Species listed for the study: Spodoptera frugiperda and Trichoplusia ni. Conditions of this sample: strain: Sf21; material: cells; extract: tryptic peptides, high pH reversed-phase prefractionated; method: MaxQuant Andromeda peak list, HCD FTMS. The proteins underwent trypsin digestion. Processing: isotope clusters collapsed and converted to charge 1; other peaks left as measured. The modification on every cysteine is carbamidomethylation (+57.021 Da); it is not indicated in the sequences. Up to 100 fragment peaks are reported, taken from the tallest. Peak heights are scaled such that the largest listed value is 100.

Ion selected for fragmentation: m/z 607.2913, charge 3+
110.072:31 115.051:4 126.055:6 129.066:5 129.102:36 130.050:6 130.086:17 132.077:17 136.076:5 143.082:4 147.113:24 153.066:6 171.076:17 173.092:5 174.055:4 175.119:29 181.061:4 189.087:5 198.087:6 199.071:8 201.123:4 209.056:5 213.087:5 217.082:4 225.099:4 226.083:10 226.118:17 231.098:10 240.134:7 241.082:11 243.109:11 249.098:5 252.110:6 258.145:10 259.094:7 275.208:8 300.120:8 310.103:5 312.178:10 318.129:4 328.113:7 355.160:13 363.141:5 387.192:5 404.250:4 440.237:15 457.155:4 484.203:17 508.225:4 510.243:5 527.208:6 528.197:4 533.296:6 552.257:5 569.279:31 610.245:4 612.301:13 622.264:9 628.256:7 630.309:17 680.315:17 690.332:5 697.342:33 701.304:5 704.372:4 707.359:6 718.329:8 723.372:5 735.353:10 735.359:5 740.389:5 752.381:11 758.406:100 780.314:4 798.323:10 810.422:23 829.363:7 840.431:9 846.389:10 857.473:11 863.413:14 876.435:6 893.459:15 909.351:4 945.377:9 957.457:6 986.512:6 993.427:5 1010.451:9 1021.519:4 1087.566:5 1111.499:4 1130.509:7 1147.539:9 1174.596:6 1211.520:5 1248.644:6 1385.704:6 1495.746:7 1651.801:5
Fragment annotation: 175.119 is y1 +R, 312.178 is y2 +H, 440.237 is y3 +Q, 569.279 is y4 +E, 697.342 is y5 +Q, 810.422 is y6 +L, 957.457 is y7 +M[Oxidation], 243.109 is b2 +NQ, 508.225 is b4 +QH, 622.264 is b5 +N, 735.353 is b6 +L, 863.413 is b7 +Q, 1010.451 is b8 +M[Oxidation], 552.257 is y4-NH3, 680.315 is y5-NH3, 893.459 is y7-CH4SO, 1021.519 is y8-CH4SO, 1248.644 is y10-CH4SO, 1385.704 is y11-CH4SO, 225.099 is b2-H2O, 226.083 is b2-NH3, 718.329 is b6-NH3, 846.389 is b7-NH3, 993.427 is b8-NH3, 707.359 is a6, 110.072 is imm. H
Possible identities:
  NQQHNLQM[Oxidation]LQEQHR (0.99)
Elemental formula: C73H118N28O25S
Precursor mass error: -1.3 ppm
Matched intensity: 33%
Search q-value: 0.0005
Probable second peptide in the scan: QSEEATSTEVPQEEKK (3+), giving 147.113 is y1, 275.208 is y2, 404.250 is y3, 533.296 is y4, 758.406 is y6, 857.473 is y7, 986.512 is y8, 1087.566 is y9, 1174.596 is y10